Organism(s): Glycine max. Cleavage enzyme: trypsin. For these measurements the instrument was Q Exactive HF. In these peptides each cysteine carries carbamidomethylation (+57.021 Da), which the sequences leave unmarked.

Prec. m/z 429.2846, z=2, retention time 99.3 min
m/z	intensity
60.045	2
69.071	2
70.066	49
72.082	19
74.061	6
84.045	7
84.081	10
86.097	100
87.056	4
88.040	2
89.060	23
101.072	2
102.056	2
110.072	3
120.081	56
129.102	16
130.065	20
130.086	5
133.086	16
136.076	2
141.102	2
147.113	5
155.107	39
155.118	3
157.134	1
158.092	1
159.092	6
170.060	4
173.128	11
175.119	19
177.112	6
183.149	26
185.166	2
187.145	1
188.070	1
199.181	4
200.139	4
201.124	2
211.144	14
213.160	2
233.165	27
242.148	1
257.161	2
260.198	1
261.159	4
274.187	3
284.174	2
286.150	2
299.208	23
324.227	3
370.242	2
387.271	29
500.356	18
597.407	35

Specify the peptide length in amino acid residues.
Residues: 7.

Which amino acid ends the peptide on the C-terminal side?
R = arginine.

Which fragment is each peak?
y1 (175.12); y2 (274.19); y3 (387.27); y4 (500.36); y5 (597.41); y5++ (299.21); b2 (261.16); y1-NH3 (158.09); y2-NH3 (257.16); y3-NH3 (370.24); a2 (233.17); int(PI-CO) (183.15); int(IV-CO) (185.17); int(PI) (211.14); int(IV) (213.16); int(PII) (324.23); imm(P) (70.07); imm(V) (72.08); imm(L/I) (86.10); imm(F) (120.08)

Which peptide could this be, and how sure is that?
#1 LFPIIVR (0.90)
#2 IFPILVR (0.05)

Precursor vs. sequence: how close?
Theoretical m/z = 429.2840, thus error = +1.4 ppm.

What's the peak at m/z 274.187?
That's y2 at m/z 274.187, in other words the last 2 residues (VR), charge 1+.

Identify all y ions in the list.
y1, y2, y3, y4 and y5.

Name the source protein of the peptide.
DNA damage-binding protein 1 (LOC100800457, I1NJ61), residues 696 to 702 (not unique: other genes encoding it, 2).